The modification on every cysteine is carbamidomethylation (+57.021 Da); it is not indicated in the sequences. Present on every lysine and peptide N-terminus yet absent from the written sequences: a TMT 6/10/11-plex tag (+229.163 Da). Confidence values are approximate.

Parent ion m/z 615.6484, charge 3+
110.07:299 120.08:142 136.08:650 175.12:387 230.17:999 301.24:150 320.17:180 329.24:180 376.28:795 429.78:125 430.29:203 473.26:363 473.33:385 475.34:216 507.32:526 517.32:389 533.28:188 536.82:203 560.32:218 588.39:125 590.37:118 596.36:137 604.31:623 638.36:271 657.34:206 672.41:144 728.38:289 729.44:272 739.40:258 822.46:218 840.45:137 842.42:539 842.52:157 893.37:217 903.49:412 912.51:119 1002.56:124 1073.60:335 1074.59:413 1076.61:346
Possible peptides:
1) ENPSANYTTMMK [99%]
PTMs: only the fixed ones
Molecular formula: C73[13C]8H131N17[15N]2O25S2
Monoisotopic mass: 1843.9214 Da
Explained intensity: 42%
Bonds covered: 9 of 11
Residues the ladder does not order: E1-N2, P3-S4
Ion assignments: 136.08: imm. Y, 230.17: intact tag, 376.28: y1, 473.26: b2, 507.32: y2, 638.36: y3, 657.34: b4, 728.38: b5, 739.40: y4, 840.45: y5, 842.42: b6
Another precursor seems to contribute: VTIEGLSQR, charge 2, m/z 616.36; its peaks: 175.12: y1, 430.29: b2, 560.32: y5, 672.41: b4, 729.44: b5, 842.52: b6, 903.49: y8

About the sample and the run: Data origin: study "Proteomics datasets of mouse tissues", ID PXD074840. The biological material was derived from Mus musculus. The sample: strain: C57BL/6N; sex: male and female mixed in TMT set. Proteins were proteolysed with trypsin. Spectra from Orbitrap Exploris 240, fragmentation method HCD.